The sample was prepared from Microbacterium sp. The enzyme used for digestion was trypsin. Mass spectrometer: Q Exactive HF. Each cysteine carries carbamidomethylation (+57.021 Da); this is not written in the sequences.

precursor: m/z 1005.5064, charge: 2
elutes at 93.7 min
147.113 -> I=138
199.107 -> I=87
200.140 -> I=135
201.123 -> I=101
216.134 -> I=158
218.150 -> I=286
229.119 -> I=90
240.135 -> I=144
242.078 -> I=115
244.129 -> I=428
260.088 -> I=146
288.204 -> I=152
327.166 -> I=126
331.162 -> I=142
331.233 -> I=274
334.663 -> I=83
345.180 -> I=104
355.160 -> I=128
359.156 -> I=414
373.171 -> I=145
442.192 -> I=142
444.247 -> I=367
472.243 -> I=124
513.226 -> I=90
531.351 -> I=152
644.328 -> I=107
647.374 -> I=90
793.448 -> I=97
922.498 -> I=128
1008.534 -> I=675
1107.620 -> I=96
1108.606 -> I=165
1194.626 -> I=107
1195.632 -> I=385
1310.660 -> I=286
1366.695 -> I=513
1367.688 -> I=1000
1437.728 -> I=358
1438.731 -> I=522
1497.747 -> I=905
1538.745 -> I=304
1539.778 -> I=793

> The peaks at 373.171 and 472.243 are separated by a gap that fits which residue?
Peak-to-peak difference 99.072; matches valine (V), residue mass 99.068.

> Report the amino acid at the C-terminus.
Lysine (K).

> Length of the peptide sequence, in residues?
Peptide length = 21 residues.

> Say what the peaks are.
y1 at 147.11; y2 at 218.15; y3 at 331.23; y5 at 531.35; y7 at 793.45; y10 at 1008.53; y11 at 1107.62; y12 at 1194.63; y14 at 1366.70; y15 at 1437.73; y16 at 1538.75; b2 at 229.12; b4 at 373.17; b5 at 472.24; b7 at 644.33; y2-H2O at 200.14; b4-H2O at 355.16; a2 at 201.12; a4 at 345.18; a5 at 444.25; int(DSG-H2O) at 242.08; int(SGV) at 244.13; int(DSG) at 260.09; int(SVSG) at 331.16; int(DSGV) at 359.16; y15 isotope at 1438.73

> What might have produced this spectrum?
1) LDSGVTAGDSVSGAFDSLLAK 99%

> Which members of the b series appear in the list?
b2, b4, b5 and b7.